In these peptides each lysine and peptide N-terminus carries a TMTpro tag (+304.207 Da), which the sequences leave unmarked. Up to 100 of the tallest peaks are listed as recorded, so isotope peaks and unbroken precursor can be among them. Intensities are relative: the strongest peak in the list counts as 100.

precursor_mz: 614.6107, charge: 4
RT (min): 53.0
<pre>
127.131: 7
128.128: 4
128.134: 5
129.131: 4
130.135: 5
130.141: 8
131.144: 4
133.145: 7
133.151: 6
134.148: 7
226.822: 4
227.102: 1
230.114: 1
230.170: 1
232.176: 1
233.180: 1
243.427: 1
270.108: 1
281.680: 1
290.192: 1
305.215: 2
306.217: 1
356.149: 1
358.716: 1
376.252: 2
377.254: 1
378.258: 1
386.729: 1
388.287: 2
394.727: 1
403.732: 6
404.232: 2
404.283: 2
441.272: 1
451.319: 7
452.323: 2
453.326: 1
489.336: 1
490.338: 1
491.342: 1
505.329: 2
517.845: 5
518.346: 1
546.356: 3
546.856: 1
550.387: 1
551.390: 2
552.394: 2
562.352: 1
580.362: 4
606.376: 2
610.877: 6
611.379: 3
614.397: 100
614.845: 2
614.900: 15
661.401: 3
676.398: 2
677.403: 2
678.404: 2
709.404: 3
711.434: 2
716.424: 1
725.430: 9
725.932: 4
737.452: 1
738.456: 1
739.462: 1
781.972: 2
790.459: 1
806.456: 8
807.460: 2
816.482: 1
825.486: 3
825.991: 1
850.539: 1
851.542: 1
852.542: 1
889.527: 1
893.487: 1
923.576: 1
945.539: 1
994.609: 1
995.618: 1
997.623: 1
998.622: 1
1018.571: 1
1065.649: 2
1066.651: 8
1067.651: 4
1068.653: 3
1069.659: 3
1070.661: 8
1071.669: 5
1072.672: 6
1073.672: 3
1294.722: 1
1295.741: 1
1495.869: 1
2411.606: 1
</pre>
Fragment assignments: 451.319 = y1 | 580.362 = y2 | 709.404 = y3 | 806.456 = y4 | 403.732 = y4++ | 893.487 = y5 | 404.283 = b1 | 505.329 = b2 | 517.845 = b4++ | 546.356 = b5++ | 610.877 = b6++ | 661.401 = b7++ | 725.430 = b8++ | 781.972 = b9++ | 825.486 = b10++ | 562.352 = y2-H2O | 281.680 = y2-H2O++ | 394.727 = y4-H2O++ | 716.424 = b8-H2O++ | 816.482 = b10-H2O++ | 227.102 = int(PE) | 230.114 = int(TQ) | 305.215 = cleaved tag | 127.131 = reporter | 128.128 = reporter | 128.134 = reporter | 129.131 = reporter | 130.135 = reporter | 130.141 = reporter | 131.144 = reporter | 133.145 = reporter | 133.151 = reporter | 134.148 = reporter | 306.217 = cleaved tag iso1 | 404.232 = y4++ iso1 | 452.323 = y1 iso1 | 453.326 = y1 iso2 | 518.346 = b4++ iso1 | 546.856 = b5++ iso1 | 611.379 = b6++ iso1 | 725.932 = b8++ iso1 | 807.460 = y4 iso1 | 825.991 = b10++ iso1
Likeliest peptide: VTPKGETQLSPEEK [0.99]
Modifications: only the fixed ones
Elemental formula: C90[13C]21H186N20[15N]6O34
Calculated monoisotopic mass: 2454.4151 Da
Mass error: -0.6 ppm
Matched intensity: 42%
Cleavages seen: 12 of 13
Protein match: DNA-directed RNA polymerase subunit beta (rpoB, Q6MJ09)
Location: 909-922
Measured neutral mass: 2454.414 Da

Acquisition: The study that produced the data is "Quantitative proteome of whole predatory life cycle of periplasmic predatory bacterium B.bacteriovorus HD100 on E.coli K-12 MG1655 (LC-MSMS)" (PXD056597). The specimen is from Bdellovibrio bacteriovorus HD100. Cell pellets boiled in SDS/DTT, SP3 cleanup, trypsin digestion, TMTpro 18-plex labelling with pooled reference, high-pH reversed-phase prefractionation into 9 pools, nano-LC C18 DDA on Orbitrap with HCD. Digestion was done with trypsin. Tandem mass spectra were obtained on Orbitrap Fusion Lumos.